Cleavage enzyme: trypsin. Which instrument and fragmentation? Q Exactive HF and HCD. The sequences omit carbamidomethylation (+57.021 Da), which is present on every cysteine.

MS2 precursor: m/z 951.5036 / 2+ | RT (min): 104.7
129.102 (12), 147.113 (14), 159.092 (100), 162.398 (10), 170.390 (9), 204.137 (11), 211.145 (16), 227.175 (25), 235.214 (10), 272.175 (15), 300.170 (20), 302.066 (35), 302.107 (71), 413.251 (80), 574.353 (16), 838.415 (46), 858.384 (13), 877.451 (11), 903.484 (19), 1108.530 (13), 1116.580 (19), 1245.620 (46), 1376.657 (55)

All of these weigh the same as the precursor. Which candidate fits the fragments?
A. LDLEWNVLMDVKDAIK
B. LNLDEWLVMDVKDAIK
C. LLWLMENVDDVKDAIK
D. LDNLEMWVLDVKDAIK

The answer is C.

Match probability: 99%
Matched peaks: 129.102 [y1-18]; 147.113 [y1]; 159.092 [imm W]; 227.175 [b2]; 272.175 [internal LW-28]; 300.170 [internal LW]; 413.251 [b3]; 574.353 [y5]; 838.415 [y14^2]; 1116.580 [y10]; 1245.620 [y11]; 1376.657 [y12]